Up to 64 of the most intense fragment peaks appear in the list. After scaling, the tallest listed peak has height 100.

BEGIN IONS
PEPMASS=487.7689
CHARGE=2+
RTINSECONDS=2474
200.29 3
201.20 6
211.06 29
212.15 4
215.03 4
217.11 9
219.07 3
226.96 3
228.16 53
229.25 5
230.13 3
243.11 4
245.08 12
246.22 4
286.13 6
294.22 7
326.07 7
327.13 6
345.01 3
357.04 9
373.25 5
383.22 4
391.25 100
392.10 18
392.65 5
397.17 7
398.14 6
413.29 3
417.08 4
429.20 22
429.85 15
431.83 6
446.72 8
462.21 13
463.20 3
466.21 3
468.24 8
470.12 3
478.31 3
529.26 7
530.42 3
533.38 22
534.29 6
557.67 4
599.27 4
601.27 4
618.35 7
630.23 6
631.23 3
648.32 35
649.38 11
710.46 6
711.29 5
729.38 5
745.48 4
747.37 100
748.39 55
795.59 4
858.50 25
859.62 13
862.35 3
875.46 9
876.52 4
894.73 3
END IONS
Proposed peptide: VQVDAAPFK
Estimated probability: 99%
Could also be: none
Modified residues: none; Formula: C45H71N11O13; Share of listed intensity explained: 70%; Bonds covered: 7 of 8; Measured neutral mass: 973.523 Da; Specificity: one end was not made by the enzyme; Residues the ladder does not order: F8-K9
Peak labels: 294.22 [y(2) +FK], 391.25 [y(3) +P], 462.21 [y(4) +A], 533.38 [y(5) +A], 648.32 [y(6) +D], 747.37 [y(7) +V], 875.46 [y(8) +Q], 228.16 [b(2) +VQ], 373.25 [y(3)-H2O], 729.38 [y(7)-H2O], 858.50 [y(8)-NH3], 429.20 [y(8)-H2O(2+)], 211.06 [b(2)-NH3], 392.10 [y(3) M+1], 463.20 [y(4) M+1], 534.29 [y(5) M+1], 649.38 [y(6) M+1], 748.39 [y(7) M+1], 859.62 [y(8)-NH3 M+1], 876.52 [y(8) M+1]

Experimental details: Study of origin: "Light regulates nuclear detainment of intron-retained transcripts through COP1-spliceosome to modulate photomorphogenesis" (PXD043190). The sample was prepared from Arabidopsis thaliana. Conditions of this sample: genotype: DCS6 overexpression (YFP tag); treatment: immunoprecipitation bait DCS6 (YFP tag). Digestion enzyme: trypsin. Fragmentation was carried out by HCD, with Orbitrap Fusion as the instrument. MS2 resolution: low (0.5 m/z tolerance).